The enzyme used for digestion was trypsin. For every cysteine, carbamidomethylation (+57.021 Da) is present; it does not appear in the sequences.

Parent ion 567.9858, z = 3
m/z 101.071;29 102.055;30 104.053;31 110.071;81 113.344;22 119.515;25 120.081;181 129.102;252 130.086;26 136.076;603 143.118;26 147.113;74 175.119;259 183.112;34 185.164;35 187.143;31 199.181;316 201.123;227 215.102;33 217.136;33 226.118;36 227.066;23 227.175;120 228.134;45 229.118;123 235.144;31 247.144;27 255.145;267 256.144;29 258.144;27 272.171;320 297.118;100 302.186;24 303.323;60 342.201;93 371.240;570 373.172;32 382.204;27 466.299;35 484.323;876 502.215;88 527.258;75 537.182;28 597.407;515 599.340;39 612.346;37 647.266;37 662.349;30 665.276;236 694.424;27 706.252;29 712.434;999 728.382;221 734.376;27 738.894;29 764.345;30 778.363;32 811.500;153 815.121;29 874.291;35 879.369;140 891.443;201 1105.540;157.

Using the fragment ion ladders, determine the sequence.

Precursor m/z 567.9858 at 3+ works out to 1700.936 Da neutral mass.

The y ions, taken from the C-terminus, build up from water plus a proton (19.018):
y1 175.119: +156.101 = R
y2 272.171: +97.052 = P
y3 371.240: +99.069 = V
y4 484.323: +113.083 = L/I
y5 597.407: +113.084 = L/I
y6 712.434: +115.027 = D
y7 811.500: +99.066 = V
MH+ exceeds the last y ion by 890.44, corresponding to an unread stretch

The b series goes from the N-terminus, and its starting value is a proton (1.007):
b2 227.175: +226.168 = a mass that would fit L/I + L/I
b(n) 599.340: +372.165 = a mass that would fit W + W
b(n) 728.382: +129.042 = E
b(n) 891.443: +163.061 = Y
b(n) 1105.540: +214.097 = a gap that may be D + V (this step gives no order)

So far the sequence reads [226.168][372.165]EYVDLLVPR, with masses in place of the unread parts. Any L could be I.

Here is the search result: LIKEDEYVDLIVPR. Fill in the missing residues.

226.168: LI, 226.168 by calculation
372.165: KED, 372.164 by calculation
Calculated mass 1700.935 Da; observed 1700.936 Da.

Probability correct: 0.99
Peak labels: 175.119: y1 | 272.171: y2 | 371.240: y3 | 484.323: y4 | 597.407: y5 | 712.434: y6 | 811.500: y7 | 227.175: b2 | 599.340: b5 | 728.382: b6 | 891.443: b7 | 1105.540: b9 | 255.145: y2-NH3 | 694.424: y6-H2O | 466.299: b4-H2O | 199.181: a2 | 201.123: internal-DL-CO | 215.102: internal-VD | 229.118: internal-DL | 258.144: internal-KE | 342.201: internal-DLI | 373.172: internal-KED | 502.215: internal-KEDE | 537.182: internal-EDEY | 102.055: E immonium | 136.076: Y immonium